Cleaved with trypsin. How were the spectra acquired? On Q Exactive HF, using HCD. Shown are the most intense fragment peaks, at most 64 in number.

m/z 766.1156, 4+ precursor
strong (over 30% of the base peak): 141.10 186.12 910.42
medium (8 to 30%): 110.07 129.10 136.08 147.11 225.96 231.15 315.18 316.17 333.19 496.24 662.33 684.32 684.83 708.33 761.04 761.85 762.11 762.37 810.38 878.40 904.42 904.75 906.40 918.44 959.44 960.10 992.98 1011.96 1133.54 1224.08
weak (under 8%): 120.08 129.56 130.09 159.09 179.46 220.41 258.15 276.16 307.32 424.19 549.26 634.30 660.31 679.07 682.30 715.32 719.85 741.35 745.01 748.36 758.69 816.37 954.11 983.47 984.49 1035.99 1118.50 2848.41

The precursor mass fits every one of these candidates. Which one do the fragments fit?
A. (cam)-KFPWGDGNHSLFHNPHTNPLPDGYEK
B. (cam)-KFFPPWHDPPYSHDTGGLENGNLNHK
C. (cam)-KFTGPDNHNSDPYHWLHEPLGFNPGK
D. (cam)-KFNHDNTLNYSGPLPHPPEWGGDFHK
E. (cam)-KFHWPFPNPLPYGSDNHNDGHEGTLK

Answer: A

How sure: 85%
Lower-ranked matches: K(cam)FPWGDGNHSLFHNPHTNPLPDGYEK (5%)
Matched peaks under the best match: [(910.42, "y24+++"), (186.12, "b1"), (708.33, "y6"), (959.44, "b8"), (762.11, "parent-NH3++++ isotope"), (918.44, "y8"), (316.17, "b2-NH3"), (684.32, "y12++"), (333.19, "b2"), (129.10, "y1-H2O"), (136.08, "Imm-Y"), (147.11, "y1"), (315.18, "b2-H2O"), (761.85, "parent-NH3++++"), (1133.54, "y10"), (110.07, "Imm-H"), (496.24, "y4"), (758.69, "y20+++"), (741.35, "y13++"), (130.09, "y1-NH3"), (983.47, "y17++"), (120.08, "Imm-F"), (276.16, "y2"), (159.09, "Imm-W"), (258.15, "y2-H2O")]